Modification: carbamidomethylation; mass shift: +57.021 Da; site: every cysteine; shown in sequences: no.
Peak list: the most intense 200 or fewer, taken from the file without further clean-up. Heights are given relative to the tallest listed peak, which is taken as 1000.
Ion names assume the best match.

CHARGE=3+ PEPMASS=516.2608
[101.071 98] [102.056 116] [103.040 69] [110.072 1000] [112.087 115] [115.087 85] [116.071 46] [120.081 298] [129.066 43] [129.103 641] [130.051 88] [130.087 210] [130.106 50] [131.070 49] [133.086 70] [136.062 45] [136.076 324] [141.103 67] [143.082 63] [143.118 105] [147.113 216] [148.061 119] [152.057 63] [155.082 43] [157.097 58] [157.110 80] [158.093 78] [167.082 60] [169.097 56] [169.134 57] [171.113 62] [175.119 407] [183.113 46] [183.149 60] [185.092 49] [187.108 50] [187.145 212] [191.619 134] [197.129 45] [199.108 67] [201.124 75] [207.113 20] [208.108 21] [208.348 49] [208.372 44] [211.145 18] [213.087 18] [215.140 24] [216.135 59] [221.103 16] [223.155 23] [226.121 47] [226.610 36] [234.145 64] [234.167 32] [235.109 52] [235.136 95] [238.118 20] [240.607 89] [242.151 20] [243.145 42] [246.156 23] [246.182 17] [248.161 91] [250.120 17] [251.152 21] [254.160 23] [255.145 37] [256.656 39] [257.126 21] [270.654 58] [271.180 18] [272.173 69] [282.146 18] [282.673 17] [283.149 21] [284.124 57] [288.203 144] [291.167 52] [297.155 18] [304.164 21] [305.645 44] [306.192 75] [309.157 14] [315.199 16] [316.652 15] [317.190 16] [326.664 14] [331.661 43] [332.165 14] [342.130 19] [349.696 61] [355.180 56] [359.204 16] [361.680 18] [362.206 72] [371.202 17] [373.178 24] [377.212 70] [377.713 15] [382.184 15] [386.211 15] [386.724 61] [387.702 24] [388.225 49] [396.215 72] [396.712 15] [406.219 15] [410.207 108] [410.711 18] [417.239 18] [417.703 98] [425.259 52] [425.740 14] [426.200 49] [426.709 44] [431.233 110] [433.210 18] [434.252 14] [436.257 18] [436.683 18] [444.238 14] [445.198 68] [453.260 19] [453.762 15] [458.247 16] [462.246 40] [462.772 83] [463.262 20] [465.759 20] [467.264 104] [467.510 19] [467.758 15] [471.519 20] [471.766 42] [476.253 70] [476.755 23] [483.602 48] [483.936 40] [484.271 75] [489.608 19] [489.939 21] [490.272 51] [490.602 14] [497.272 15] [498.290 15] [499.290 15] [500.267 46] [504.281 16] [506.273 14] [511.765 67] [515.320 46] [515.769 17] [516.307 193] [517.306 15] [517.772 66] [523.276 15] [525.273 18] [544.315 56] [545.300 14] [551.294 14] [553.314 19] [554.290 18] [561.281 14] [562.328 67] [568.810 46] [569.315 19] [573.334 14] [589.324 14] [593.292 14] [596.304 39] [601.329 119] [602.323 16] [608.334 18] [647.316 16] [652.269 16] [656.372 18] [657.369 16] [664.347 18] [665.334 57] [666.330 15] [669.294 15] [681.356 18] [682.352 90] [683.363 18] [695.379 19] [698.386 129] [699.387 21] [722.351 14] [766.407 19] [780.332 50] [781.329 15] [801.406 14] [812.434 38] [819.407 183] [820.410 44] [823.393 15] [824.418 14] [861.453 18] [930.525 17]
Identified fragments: [(147.11, "y1 +K"), (234.15, "y2 +S"), (291.17, "y3 +G"), (362.21, "y4 +A"), (525.27, "y5 +Y"), (596.30, "y6 +A"), (695.38, "y7 +V"), (766.41, "y8 +A"), (157.11, "b2(2+) +RR"), (240.61, "b3(2+) +S(ph)"), (593.29, "b4 +I"), (297.16, "b4(2+)"), (426.71, "b7(2+) +STA"), (511.77, "b9(2+) +VA"), (129.10, "y1-H2O"), (130.09, "y1-NH3"), (216.14, "y2-H2O"), (568.81, "y12-H3PO4(2+)"), (191.62, "b3-H3PO4(2+)"), (248.16, "b4-H3PO4(2+)"), (331.66, "b5-H2O(2+)"), (382.18, "b6-H2O(2+)"), (417.70, "b7-H2O(2+)"), (462.77, "b9-H3PO4(2+)"), (608.33, "b12-H3PO4(2+)"), (483.60, "prec-H3PO4(3+)"), (112.09, "imm. R-NH3"), (136.08, "imm. Y"), (130.11, "y1-H2O iso1"), (332.17, "b5-H2O(2+) iso1"), (483.94, "prec-H3PO4(3+) iso1"), (569.32, "y12-H3PO4(2+) iso1")]
Candidate: RRS(ph)ISTAVAYAGSK (probable, 95%)
Modified residues: phosphorylation on S3
Monoisotopic mass: 1545.7665 Da
Mass error: -3.8 ppm
Source protein: Uncharacterized protein (NCU16347, V5INZ5)
Residues: 34-47
Protein's organism: Neurospora crassa
Order not fixed by the main ion series: S5-T6

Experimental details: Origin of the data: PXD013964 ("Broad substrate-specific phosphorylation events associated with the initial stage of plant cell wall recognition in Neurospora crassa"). Sample source (organism): Neurospora crassa. Conditions of this sample: strain: FGSC 2489; genotype: wild type; medium: Vogel's salts, pre-grown on 2% sucrose; treatment: D-glucose; dose: 2 mM; time: 2 minute; extract: IMAC phosphopeptide enrichment. Protease used: trypsin. MS/MS acquired on Q Exactive.